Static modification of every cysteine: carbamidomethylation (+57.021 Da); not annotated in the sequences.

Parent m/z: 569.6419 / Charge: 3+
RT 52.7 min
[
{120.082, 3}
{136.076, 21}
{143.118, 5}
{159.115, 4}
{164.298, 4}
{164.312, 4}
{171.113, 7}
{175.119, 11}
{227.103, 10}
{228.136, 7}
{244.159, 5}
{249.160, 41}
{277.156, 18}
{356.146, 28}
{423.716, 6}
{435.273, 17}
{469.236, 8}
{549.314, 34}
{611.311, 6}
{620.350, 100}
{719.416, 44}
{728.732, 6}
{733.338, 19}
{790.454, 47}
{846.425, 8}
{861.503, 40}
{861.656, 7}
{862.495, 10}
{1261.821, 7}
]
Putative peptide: YITPEELAAVANFIR
Reliability: 99%
Runners-up: n/a
Elemental formula: C79H123N19O23
Share of listed intensity explained: 86%
Bond coverage: 9 of 14
Protein match: DDRGK domain-containing protein 1 (DDRGK1, Q96HY6)
Precursor neutral mass: 1705.904 Da
Order not fixed by the main ion series: Y1-I2, T3-E6, F13-I14
Ions assigned:
[
{120.082, 3} "imm. F"
{136.076, 21} "imm. Y"
{143.118, 5} "internal AV-28"
{159.115, 4} "none"
{164.298, 4} "none"
{164.312, 4} "none"
{171.113, 7} "internal AV"
{175.119, 11} "y1"
{227.103, 10} "internal PE"
{228.136, 7} "none"
{244.159, 5} "none"
{249.160, 41} "a2"
{277.156, 18} "b2"
{356.146, 28} "internal PEE"
{423.716, 6} "none"
{435.273, 17} "y3"
{469.236, 8} "none"
{549.314, 34} "y4"
{611.311, 6} "none"
{620.350, 100} "y5"
{719.416, 44} "y6"
{728.732, 6} "none"
{733.338, 19} "b6"
{790.454, 47} "y7"
{846.425, 8} "b7"
{861.503, 40} "y8"
{861.656, 7} "none"
{862.495, 10} "none"
{1261.821, 7} "none"
]

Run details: Sample organism: Homo sapiens. Conditions of this sample: run type: fraction series; strain: Hep3B; material: cells; health: hepatocellular carcinoma; method: Q Exactive, data-dependent LC-MS/MS; fraction: fraction 16. Fragmentation | HCD.